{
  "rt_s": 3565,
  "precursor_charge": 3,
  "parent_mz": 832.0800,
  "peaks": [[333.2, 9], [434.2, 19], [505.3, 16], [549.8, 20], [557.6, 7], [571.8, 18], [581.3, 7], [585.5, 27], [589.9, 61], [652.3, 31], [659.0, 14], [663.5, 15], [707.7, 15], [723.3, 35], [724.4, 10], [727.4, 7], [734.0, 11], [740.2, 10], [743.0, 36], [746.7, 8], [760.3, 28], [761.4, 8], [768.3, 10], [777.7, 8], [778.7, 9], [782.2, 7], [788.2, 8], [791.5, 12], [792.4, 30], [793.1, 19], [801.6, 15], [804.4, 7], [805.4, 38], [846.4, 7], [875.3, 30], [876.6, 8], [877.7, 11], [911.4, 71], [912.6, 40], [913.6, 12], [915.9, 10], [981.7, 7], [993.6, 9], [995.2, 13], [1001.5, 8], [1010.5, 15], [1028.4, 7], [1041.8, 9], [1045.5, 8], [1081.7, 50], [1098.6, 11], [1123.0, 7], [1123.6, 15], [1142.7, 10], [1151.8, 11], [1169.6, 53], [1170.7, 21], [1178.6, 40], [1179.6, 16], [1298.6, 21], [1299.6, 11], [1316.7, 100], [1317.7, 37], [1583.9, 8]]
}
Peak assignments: 333.2 y3 | 434.2 y4 | 505.3 y5 | 549.8 b11++ | 585.5 b12++ | 589.9 y12++ | 652.3 y6 | 659.0 b13++ | 663.5 y13++ | 707.7 b14++ | 723.3 y7 | 724.4 y7 isotope | 734.0 b15-H2O++ | 743.0 b15++ | 792.4 b16++ or y16++ | 877.7 b18-H2O++ | 911.4 y9 | 912.6 y9 isotope | 1010.5 y10 | 1081.7 b22++ | 1098.6 b11 | 1123.0 b23-H2O++ | 1142.7 y23++ | 1151.8 b24-H2O++ | 1169.6 b12 | 1170.7 b12 isotope | 1178.6 y12 | 1179.6 y12 isotope | 1298.6 b13-H2O | 1299.6 b13-H2O isotope | 1316.7 b13 | 1317.7 b13 isotope | 1583.9 b16
Best match: LPSLQTGNTDAAFPAVSTAM[Oxidation]ATTGR, 0.99
PTMs: oxidation on M20
Formula: C105H172N30O38S
Calculated mass: 2493.2170 Da
Precursor mass error: +0.5 ppm
Matched intensity: 71%
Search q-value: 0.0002
Observed mass: 2493.218 Da
Residues whose order the peaks leave open: L1-P2, S3-A11, S17-T18, T23-R25

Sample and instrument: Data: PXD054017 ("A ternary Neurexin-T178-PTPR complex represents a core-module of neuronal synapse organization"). The study covers Mus musculus and Rattus norvegicus. The sample: material: brain membrane fraction; treatment: affinity purification with anti-NRX1A; method: Orbitrap Elite, CID top10. The proteins underwent trypsin digestion. Spectra were acquired by CID fragmentation. The fragment scans are low resolution (about ±0.5 m/z).